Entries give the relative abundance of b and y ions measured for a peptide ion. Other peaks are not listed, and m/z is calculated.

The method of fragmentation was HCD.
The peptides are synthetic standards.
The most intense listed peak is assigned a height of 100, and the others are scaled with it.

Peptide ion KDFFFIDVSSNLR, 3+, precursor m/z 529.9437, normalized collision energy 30
```
- 175.119  8 [y(1)]
- 244.129  5 [b(2)]
- 288.203  4 [y(2)]
- 288.659  2 [y(5)²⁺]
- 391.198  13 [b(3)]
- 402.246  8 [y(3)]
- 489.278  33 [y(4)]
- 538.266  19 [b(4)]
- 576.310  100 [y(5)]
- 675.378  26 [y(6)]
- 685.334  49 [b(5)]
- 790.405  49 [y(7)]
- 798.419  10 [b(6)]
- 903.489  4 [y(8)]
- 913.445  42 [b(7)]
- 1012.514  3 [b(8)]
```

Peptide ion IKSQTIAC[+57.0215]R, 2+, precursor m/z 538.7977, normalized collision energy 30
```
- 175.119  5 [y(1)]
- 242.186  18 [b(2)]
- 329.218  5 [b(3)]
- 406.187  5 [y(3)]
- 457.277  1 [b(4)]
- 482.256  54 [y(8)²⁺]
- 519.271  7 [y(4)]
- 620.318  24 [y(5)]
- 748.377  16 [y(6)]
- 835.409  100 [y(7)]
- 963.504  3 [y(8)]
```

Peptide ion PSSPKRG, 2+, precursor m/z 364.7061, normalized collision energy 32
```
- 185.092  9 [b(2)]
- 229.148  7 [y(4)²⁺]
- 232.140  3 [y(2)]
- 272.124  1 [b(3)]
- 272.664  5 [y(5)²⁺]
- 316.180  3 [y(6)²⁺]
- 360.235  2 [y(3)]
- 457.288  32 [y(4)]
- 544.320  39 [y(5)]
- 631.352  100 [y(6)]
```

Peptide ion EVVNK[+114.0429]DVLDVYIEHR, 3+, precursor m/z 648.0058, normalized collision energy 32
```
- 156.593  2 [y(2)²⁺]
- 175.119  18 [y(1)]
- 229.118  35 [b(2)]
- 277.656  5 [y(4)²⁺]
- 312.178  38 [y(2)]
- 328.187  6 [b(3)]
- 359.188  19 [y(5)²⁺]
- 408.722  8 [y(6)²⁺]
- 441.220  47 [y(3)]
- 442.230  7 [b(4)]
- 449.735  1 [b(7)²⁺]
- 466.235  5 [y(7)²⁺]
- 522.777  5 [y(8)²⁺]
- 554.305  64 [y(4)]
- 563.791  3 [b(9)²⁺]
- 629.825  5 [y(10)²⁺]
- 684.367  7 [b(5)]
- 717.368  100 [y(5)]
- 750.894  14 [y(11)²⁺]
- 751.398  9 [b(12)²⁺]
- 799.394  19 [b(6)]
- 807.915  15 [y(12)²⁺]
- 816.436  36 [y(6)]
- 857.450  10 [y(13)²⁺]
- 898.463  17 [b(7)]
- 931.463  69 [y(7)]
- 1011.547  3 [b(8)]
- 1044.547  33 [y(8)]
- 1126.574  5 [b(9)]
- 1143.616  12 [y(9)]
- 1225.642  2 [b(10)]
- 1258.643  14 [y(10)]
```

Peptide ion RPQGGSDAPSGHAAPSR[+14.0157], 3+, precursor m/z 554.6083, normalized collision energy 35
```
- 189.135  11 [y(1)]
- 254.161  4 [b(2)]
- 326.680  35 [y(6)²⁺]
- 349.664  5 [b(7)²⁺]
- 355.191  10 [y(7)²⁺]
- 373.219  26 [y(3)]
- 382.220  2 [b(3)]
- 385.183  5 [b(8)²⁺]
- 398.707  8 [y(8)²⁺]
- 444.257  52 [y(4)]
- 447.233  30 [y(9)²⁺]
- 482.752  23 [y(10)²⁺]
- 496.263  2 [b(5)]
- 515.294  90 [y(5)]
- 574.266  20 [b(12)²⁺]
- 583.295  4 [b(6)]
- 609.784  11 [b(13)²⁺]
- 645.303  5 [b(14)²⁺]
- 652.353  15 [y(6)]
- 698.322  100 [b(7)]
- 709.374  17 [y(7)]
- 753.358  1 [y(16)²⁺]
- 769.359  57 [b(8)]
- 796.406  27 [y(8)]
- 893.459  13 [y(9)]
- 953.444  10 [b(10)]
- 1010.465  48 [b(11)]
```

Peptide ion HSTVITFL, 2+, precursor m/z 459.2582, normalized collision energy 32
```
- 132.102  76 [y(1)]
- 225.098  55 [b(2)]
- 279.170  63 [y(2)]
- 320.177  14 [b(6)²⁺]
- 326.146  24 [b(3)]
- 425.214  100 [b(4)]
- 538.298  63 [b(5)]
- 639.346  29 [b(6)]
- 786.414  7 [b(7)]
```

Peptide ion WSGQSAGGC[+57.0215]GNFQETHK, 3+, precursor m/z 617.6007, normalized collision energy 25
```
- 147.113  4 [y(1)]
- 274.119  26 [b(2)]
- 284.172  3 [y(2)]
- 331.140  4 [b(3)]
- 385.219  6 [y(3)]
- 395.198  4 [y(6)²⁺]
- 452.220  2 [y(7)²⁺]
- 459.199  8 [b(4)]
- 480.730  19 [y(8)²⁺]
- 514.262  6 [y(4)]
- 546.231  3 [b(5)]
- 560.746  4 [y(9)²⁺]
- 589.256  10 [y(10)²⁺]
- 617.767  57 [y(11)²⁺]
- 642.321  8 [y(5)]
- 653.286  32 [y(12)²⁺]
- 696.802  61 [y(13)²⁺]
- 760.831  11 [y(14)²⁺]
- 789.342  100 [y(15)²⁺]
- 832.858  87 [y(16)²⁺]
- 852.845  4 [b(16)²⁺]
- 903.432  3 [y(7)]
- 960.453  14 [y(8)]
- 1062.406  2 [b(11)]
- 1120.484  3 [y(9)]
- 1177.505  2 [y(10)]
- 1234.527  7 [y(11)]
- 1305.564  3 [y(12)]
- 1392.596  2 [y(13)]
```

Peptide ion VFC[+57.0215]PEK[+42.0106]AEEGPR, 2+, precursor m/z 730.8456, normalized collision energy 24
```
- 247.144  13 [b(2)]
- 329.193  6 [y(3)]
- 407.175  33 [b(3)]
- 458.236  3 [y(4)]
- 527.762  27 [y(9)²⁺]
- 587.278  4 [y(5)]
- 607.777  100 [y(10)²⁺]
- 658.315  8 [y(6)]
- 681.311  7 [y(11)²⁺]
- 803.376  3 [b(6)]
- 828.421  5 [y(7)]
- 957.464  3 [y(8)]
- 1054.516  86 [y(9)]
- 1214.547  19 [y(10)]
```